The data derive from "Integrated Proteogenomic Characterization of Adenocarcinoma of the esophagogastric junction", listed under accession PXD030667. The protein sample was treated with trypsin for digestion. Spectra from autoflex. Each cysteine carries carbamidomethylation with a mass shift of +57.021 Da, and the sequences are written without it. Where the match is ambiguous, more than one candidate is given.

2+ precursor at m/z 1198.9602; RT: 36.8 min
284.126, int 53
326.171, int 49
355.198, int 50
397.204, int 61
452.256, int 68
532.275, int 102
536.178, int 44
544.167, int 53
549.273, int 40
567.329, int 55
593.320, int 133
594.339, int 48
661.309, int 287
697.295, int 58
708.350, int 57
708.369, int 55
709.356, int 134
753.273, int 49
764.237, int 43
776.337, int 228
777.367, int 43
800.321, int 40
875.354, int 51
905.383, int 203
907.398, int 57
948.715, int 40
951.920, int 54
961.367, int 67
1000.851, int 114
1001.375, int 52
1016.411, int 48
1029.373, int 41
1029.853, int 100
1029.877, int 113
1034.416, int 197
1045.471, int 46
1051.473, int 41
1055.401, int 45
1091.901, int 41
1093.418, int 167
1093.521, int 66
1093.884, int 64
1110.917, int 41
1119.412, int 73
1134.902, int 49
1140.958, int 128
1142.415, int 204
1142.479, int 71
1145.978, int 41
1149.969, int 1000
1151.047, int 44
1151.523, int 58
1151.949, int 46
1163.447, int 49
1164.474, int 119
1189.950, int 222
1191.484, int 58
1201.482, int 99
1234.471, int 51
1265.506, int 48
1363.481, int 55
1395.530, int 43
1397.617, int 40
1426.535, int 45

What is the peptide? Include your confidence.
LPEGPVDS(ph)EDDEEEDEEIDR
ID confidence: 0.99

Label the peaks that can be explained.
397.204 b4, 532.275 y4, 593.320 b6, 661.309 y5, 708.350 b7, 753.273 y12-NH3++, 776.337 y6, 777.367 b8-H3PO4, 875.354 b8, 905.383 y7, 1000.851 y16++, 1016.411 y8-H2O, 1029.373 y17++, 1034.416 y8, 1093.418 y19-H3PO4++, 1093.884 y18++, 1119.412 b10, 1142.415 y19++, 1149.969 parent-H3PO4++, 1163.447 y9, 1189.950 parent-H2O++, 1265.506 b12-H3PO4, 1363.481 b12

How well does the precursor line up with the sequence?
By calculation the m/z is 1198.9605, which means an error of -0.2 ppm.

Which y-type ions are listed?
y4, y5, y6, y7, y8, y9, y16, y17, y18 and y19.

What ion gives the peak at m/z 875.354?
Assignment for m/z 875.354: b8, i.e. the first 8 residues (LPEGPVDS), charge 1+.